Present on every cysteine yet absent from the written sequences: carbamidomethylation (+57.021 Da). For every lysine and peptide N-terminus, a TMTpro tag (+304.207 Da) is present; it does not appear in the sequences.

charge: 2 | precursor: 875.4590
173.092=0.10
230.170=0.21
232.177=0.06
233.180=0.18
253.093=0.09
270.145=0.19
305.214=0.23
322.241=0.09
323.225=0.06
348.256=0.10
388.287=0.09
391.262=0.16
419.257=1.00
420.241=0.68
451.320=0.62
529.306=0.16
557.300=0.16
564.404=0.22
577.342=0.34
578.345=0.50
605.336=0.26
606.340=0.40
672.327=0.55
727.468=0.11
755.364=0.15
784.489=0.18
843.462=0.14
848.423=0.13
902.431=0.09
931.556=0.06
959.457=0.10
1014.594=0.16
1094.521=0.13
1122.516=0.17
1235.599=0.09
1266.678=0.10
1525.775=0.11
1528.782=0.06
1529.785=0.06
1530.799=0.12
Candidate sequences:
1. DHDM[Oxidation]FGYIK 0.99
Calculated monoisotopic mass: 1748.9053 Da
Precursor mass error: -1.1 ppm
Explained intensity: 47%
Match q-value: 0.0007
Observed mass: 1748.903 Da
Order not shown by the fragments: none
Ion assignments:
451.320  y1+
564.404  y2+
727.468  y3+
784.489  y4+
931.556  y5+
420.241  b1+
557.300  b2+
672.327  b3+
1014.594  y6-CH4SO+
1266.678  y8-CH4SO+
755.364  b4-CH4SO+
902.431  b5-CH4SO+
959.457  b6-CH4SO+
1122.516  b7-CH4SO+
1235.599  b8-CH4SO+
529.306  a2+
843.462  prec-CH4SO++
305.214  whole tag

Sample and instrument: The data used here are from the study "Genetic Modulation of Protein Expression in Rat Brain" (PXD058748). The sample was obtained from Rattus norvegicus. Digestion: trypsin. MS/MS on Orbitrap Fusion, fragmentation by HCD.